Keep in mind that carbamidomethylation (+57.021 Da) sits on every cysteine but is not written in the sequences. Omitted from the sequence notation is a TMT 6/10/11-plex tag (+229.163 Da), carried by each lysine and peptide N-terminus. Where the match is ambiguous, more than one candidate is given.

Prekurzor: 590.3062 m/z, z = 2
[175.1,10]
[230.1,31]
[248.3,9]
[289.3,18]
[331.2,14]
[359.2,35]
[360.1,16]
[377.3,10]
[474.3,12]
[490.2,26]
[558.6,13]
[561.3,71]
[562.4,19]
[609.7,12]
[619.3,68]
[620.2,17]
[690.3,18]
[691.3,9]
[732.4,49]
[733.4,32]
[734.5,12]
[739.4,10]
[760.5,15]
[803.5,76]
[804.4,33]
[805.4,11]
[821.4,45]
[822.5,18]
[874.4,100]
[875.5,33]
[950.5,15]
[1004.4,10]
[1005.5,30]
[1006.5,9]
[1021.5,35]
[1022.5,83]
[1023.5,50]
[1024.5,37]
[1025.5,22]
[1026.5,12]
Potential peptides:
- EMELAAMR - 0.99
PTMs: only the fixed ones
Formula: C46[13C]4H87N12[15N]O15S2
Precursor error: -1.0 ppm
Matched intensity: 60%
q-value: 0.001
Taxon: Pelagomonas calceolata
Ion assignments: y1+ = 175.1 | a1+ = 331.2 | b1+ = 359.2 | y3+ = 377.3 | b2+ = 490.2 | y5+ = 561.3 | y5+ 13C = 562.4 | b3+ = 619.3 | b3+ 13C = 620.2 | y6+ = 690.3 | y6+ 13C = 691.3 | b4+ = 732.4 | b5+ = 803.5 | b5+ 13C = 804.4 | y7+ = 821.4 | y7+ 13C = 822.5 | b6+ = 874.4 | b6+ 13C = 875.5 | b7+ = 1005.5 | b7+ 13C = 1006.5

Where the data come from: The analysed material came from Pelagomonas calceolata. Cell pellets lysed, proteins reduced, alkylated, trypsin digested, C18 desalted, TMT10plex labelled with pooled reference channels, five sets fractionated by high-pH C18 and analysed on an LTQ Orbitrap Velos. Conditions of this sample: strain: CCMP1756; material: cells; medium: Aquil synthetic seawater; mixed conditions: iron replete, deplete and resupply at high and low light, day and night, plus pooled reference; fraction: 4. The digest was prepared with trypsin. Precursors were fragmented using CID; instrument: LTQ Orbitrap Velos. Fragment masses are of low resolution, good to about 0.5 m/z.